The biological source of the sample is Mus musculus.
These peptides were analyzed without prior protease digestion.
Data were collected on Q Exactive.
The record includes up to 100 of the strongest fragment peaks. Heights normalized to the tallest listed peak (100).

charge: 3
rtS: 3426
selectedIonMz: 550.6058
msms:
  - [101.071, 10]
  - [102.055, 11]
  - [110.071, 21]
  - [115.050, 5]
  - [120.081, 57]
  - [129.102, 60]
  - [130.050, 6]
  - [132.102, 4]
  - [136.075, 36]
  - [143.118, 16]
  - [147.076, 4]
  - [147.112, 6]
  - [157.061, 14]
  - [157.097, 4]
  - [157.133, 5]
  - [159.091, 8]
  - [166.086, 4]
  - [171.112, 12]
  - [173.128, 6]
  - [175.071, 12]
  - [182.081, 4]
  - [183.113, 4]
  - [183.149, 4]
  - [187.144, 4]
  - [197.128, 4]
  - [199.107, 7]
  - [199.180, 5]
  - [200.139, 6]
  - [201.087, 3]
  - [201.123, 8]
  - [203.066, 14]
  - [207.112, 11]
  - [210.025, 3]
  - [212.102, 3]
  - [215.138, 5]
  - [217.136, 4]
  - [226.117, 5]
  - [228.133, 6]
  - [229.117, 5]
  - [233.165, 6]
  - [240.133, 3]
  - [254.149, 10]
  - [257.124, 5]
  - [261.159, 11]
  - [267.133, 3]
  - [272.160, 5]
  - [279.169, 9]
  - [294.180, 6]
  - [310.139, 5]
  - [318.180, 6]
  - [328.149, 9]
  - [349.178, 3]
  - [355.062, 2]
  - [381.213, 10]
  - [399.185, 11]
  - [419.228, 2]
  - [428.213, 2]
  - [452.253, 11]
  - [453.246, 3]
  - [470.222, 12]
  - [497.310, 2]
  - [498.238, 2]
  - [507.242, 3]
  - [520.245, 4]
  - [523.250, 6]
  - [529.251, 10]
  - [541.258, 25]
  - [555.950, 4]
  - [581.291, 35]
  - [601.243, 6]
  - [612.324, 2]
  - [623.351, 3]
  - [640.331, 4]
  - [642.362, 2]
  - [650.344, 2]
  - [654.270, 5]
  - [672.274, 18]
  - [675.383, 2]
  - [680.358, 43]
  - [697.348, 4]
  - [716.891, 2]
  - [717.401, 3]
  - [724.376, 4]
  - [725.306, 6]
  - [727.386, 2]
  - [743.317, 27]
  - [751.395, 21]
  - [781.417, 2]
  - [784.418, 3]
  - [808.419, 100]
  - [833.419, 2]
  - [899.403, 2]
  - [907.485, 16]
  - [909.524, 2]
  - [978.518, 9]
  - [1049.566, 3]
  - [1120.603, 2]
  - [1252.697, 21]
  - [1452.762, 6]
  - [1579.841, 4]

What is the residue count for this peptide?
It contains 17 residues.

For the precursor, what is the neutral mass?
1648.796 Da, from (m/z − 1.00728) × 3.

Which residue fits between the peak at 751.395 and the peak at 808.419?
The separation is 57.024, consistent with glycine (G) at residue mass 57.021.

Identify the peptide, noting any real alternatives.
SDPTEAAAVGAVEASFK
Confidence: firm

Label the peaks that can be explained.
y1 (147.112); y2 (294.180); y3 (381.213); y4 (452.253); y5 (581.291); y6 (680.358); y7 (751.395); y8 (808.419); y9 (907.485); y10 (978.518); y11 (1049.566); y12 (1120.603); y15^2+ (724.376); b2 (203.066); b6 (601.243); b7 (672.274); b8 (743.317); b10 (899.403); y1-H2O (129.102); b7-H2O (654.270); b8-H2O (725.306); a2 (175.071); internal-AV-CO (143.118); internal-VG (157.097); internal-AV (171.112); internal-PT (199.107); internal-EA (201.087); internal-VE-CO (201.123); internal-AVG (228.133); internal-VE (229.117); internal-PTE-H2O (310.139); internal-PTE (328.149); internal-PTEA (399.185); internal-PTEAA (470.222); internal-PTEAAA (541.258); Imm-E (102.055); Imm-F (120.081)

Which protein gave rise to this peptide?
Pyruvate kinase PKM (Pkm, P52480), residues 406 to 422.

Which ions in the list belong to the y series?
y1, y2, y3, y4, y5, y6, y7, y8, y9, y10, y11, y12 and y15.

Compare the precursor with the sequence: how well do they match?
The error is +0.7 ppm, given a calculated m/z of 550.6054.